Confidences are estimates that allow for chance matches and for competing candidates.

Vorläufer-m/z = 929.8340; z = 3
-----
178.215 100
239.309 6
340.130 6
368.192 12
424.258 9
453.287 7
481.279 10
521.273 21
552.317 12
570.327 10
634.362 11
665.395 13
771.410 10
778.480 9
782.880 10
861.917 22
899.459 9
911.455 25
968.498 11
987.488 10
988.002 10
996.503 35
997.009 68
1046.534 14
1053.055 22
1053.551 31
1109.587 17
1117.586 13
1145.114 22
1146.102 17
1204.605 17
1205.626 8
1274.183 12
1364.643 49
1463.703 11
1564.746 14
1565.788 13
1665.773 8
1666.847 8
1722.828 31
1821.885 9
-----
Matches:
  GALGSIALLGLVGTTVC(cam)SAFQHLGW(diox)VK - 85%
PTMs: carbamidomethylation on C17 and dioxidation on W25 | Precursor mass error: +0.4 ppm | Matched intensity: 74% | Bond coverage: 17 of 26 | From protein: Glutathione S-transferase 3, mitochondrial (MGST3, O14880) | Protein positions: 115-141 | Neutral mass: 2786.480 Da | Residues whose order the peaks leave open: G1-I6, G10-L11, G24-K27
Assigned peaks: 521.273 [y4]; 634.362 [y5]; 771.410 [y6]; 899.459 [y7]; 1046.534 [y8]; 1117.586 [y9]; 1204.605 [y10]; 1364.643 [y11]; 1463.703 [y12]; 1564.746 [y13]; 782.880 [y13^2]; 1665.773 [y14]; 1722.828 [y15]; 861.917 [y15^2]; 1821.885 [y16]; 911.455 [y16^2]; 996.503 [y18^2]; 1053.055 [y19^2]; 1109.587 [y20^2]; 1145.114 [y21^2]; 570.327 [b7]; 987.488 [y18-H2O^2]; 988.002 [y18-NH3^2]; 368.192 [b5-H2O]; 481.279 [b6-H2O]; 552.317 [b7-H2O]; 665.395 [b8-H2O]; 778.480 [b9-H2O]; 997.009 [y18^2 M+1]; 1053.551 [y19^2 M+1]

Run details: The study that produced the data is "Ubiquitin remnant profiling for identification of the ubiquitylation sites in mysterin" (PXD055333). Species sampled: Homo sapiens. Experimental condition: strain: HEK293T; material: cells; genotype: mysterin RING finger mutant (H4014N) overexpression; extract: K-ε-GG ubiquitin remnant peptide enrichment. The digesting enzyme was trypsin. Spectra from Orbitrap Fusion Lumos, fragmentation method HCD.